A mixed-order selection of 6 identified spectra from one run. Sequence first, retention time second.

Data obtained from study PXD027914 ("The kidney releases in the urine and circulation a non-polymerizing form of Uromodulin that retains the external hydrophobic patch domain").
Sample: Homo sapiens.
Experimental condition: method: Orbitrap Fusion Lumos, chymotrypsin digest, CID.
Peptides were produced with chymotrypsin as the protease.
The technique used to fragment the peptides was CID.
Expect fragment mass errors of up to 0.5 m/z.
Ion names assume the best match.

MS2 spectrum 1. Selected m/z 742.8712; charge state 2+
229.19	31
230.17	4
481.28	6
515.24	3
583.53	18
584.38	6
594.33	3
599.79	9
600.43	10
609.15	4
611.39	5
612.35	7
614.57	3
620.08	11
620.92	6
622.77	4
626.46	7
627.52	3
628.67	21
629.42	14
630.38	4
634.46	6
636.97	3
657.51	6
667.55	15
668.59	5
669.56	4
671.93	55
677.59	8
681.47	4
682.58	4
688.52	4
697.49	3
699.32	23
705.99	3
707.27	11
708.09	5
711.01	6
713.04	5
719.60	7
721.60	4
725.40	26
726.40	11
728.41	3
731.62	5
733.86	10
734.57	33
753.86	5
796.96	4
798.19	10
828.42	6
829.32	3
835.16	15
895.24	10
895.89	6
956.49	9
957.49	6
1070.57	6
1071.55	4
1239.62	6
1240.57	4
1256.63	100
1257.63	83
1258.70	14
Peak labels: 229.19 y2; 600.43 y6; 626.46 b6; 627.52 b6 13C; 636.97 y13++; 677.59 b14++ or y14-H2O++; 733.86 precursor-H2O++; 828.42 b8; 829.32 b8 13C; 956.49 b10; 957.49 b10 13C; 1070.57 b11; 1071.55 b11 13C; 1239.62 b13-NH3; 1240.57 b13-NH3 13C; 1256.63 b13; 1257.63 b13 13C
Peptide call: IVARDADSGANGEPL
ID confidence: confident, 99%
Recorded at 31.6 min

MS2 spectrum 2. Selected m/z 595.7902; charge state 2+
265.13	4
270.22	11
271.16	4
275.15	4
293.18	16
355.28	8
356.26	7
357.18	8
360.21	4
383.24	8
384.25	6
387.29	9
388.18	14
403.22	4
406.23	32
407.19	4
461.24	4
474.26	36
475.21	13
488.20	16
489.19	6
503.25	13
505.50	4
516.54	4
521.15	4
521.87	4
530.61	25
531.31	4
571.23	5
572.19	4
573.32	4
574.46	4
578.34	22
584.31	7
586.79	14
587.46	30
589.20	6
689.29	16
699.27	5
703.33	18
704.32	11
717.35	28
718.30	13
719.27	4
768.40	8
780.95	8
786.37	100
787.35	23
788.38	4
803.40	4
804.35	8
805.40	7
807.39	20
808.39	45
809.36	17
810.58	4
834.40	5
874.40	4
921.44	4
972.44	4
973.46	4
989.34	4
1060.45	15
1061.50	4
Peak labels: 357.18 b3; 387.29 y4; 474.26 y5; 475.21 y5 13C; 488.20 b4; 489.19 b4 13C; 571.23 b5-H2O; 584.31 y6-H2O; 586.79 precursor-H2O++; 589.20 b5; 689.29 a6; 699.27 b6-H2O; 703.33 y7; 717.35 b6; 718.30 b6 13C; 786.37 b7-H2O; 804.35 b7; 834.40 y8; 972.44 b9
Peptide call: DIQMTQSPASL
ID confidence: confident, 99%
Recorded at 74.0 min

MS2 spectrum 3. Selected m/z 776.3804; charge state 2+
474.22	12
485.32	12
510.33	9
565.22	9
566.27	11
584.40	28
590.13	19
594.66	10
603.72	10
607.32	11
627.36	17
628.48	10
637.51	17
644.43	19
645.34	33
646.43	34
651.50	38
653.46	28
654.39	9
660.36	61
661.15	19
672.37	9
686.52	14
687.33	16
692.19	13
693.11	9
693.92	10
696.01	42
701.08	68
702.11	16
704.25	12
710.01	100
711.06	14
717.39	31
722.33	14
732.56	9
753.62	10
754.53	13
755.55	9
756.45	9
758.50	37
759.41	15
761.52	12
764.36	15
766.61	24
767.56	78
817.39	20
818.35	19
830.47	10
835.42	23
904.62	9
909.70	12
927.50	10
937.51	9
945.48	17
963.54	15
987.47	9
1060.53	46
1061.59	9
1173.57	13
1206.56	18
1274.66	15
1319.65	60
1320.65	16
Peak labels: 474.22 y4 or b4-H2O; 607.32 b5; 660.36 b11++; 704.25 b6-H2O; 710.01 b12++; 717.39 y6; 722.33 b6; 767.56 precursor-H2O++; 817.39 b7-H2O; 830.47 y7; 835.42 b7; 927.50 y8-H2O; 945.48 y8 or b8-H2O; 963.54 b8; 1060.53 y9; 1061.59 y9 13C; 1173.57 y10; 1206.56 b10; 1274.66 y11; 1319.65 b11; 1320.65 b11 13C
Peptide call: YNTIDDLKDQIVD
ID confidence: confident, 99%
Recorded at 82.5 min

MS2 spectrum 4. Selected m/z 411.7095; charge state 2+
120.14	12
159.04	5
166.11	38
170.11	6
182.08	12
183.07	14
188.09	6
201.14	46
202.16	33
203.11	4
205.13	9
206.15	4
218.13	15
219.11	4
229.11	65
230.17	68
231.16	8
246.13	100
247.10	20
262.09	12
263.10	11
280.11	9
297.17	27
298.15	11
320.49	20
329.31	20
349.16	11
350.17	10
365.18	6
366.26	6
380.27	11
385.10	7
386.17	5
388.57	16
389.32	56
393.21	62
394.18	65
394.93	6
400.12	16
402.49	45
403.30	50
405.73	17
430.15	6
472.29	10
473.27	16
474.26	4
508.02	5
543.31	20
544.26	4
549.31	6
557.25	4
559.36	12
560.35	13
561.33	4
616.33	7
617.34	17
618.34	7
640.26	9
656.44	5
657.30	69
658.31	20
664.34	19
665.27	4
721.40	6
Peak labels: 120.14 Imm-F; 159.04 b2; 166.11 y1; 246.13 a3; 262.09 y2-H2O; 280.11 y2; 329.31 b6++; 393.21 y3; 402.49 precursor-H2O++; 430.15 b4; 543.31 b5; 544.26 b5 13C; 549.31 y4; 640.26 b6-NH3; 657.30 b6; 658.31 b6 13C; 664.34 y5; 665.27 y5 13C; 721.40 y6
Peptide call: TGDRLNF
ID confidence: confident, 99%
Recorded at 28.6 min

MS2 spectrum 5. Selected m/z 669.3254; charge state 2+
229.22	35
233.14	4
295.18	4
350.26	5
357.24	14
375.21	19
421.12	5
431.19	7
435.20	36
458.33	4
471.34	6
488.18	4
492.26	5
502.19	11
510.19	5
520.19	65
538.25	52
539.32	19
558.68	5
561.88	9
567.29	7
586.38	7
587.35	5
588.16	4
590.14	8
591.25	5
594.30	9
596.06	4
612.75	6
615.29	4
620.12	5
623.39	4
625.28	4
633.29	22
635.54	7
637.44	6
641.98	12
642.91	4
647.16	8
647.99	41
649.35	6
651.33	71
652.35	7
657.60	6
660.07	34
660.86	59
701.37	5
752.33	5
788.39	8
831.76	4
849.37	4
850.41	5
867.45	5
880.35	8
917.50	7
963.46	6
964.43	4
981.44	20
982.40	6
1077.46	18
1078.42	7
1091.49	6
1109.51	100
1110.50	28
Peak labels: 229.22 y2; 233.14 a2; 357.24 y3; 421.12 b3; 458.33 y4; 586.38 y5; 660.07 precursor-H2O++; 701.37 y6; 752.33 b6; 788.39 y7; 880.35 b7; 917.50 y8; 963.46 b8-H2O; 981.44 b8; 982.40 b8 13C; 1077.46 y9; 1078.42 y9 13C; 1091.49 b9-H2O; 1109.51 b9; 1110.50 b9 13C
Peptide call: FIC(cam)ESDQTKPL
ID confidence: confident, 99%
Recorded at 39.7 min

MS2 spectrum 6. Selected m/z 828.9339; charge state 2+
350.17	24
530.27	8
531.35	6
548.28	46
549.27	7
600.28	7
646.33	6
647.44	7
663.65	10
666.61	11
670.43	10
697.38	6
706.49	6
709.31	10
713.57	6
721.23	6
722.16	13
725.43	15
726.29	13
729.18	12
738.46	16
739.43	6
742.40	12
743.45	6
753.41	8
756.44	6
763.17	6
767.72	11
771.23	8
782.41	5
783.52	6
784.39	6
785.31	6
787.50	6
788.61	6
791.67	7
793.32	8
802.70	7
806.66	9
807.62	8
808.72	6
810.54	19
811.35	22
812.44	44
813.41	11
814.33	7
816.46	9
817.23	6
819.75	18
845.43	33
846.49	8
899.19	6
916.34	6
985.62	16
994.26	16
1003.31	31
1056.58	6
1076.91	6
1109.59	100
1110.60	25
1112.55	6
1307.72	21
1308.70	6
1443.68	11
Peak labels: 350.17 y3; 530.27 y5-H2O; 548.28 y5; 549.27 y5 13C; 738.46 b15++; 784.39 a8; 812.44 b8; 813.41 b8 13C; 819.75 precursor-H2O++; 845.43 y8; 846.49 y8 13C; 916.34 y9; 1003.31 y10; 1109.59 b11; 1110.60 b11 13C; 1307.72 b13; 1308.70 b13 13C
Peptide call: SIAREPSAPSIPTPAY
ID confidence: confident, 99%
Recorded at 71.4 min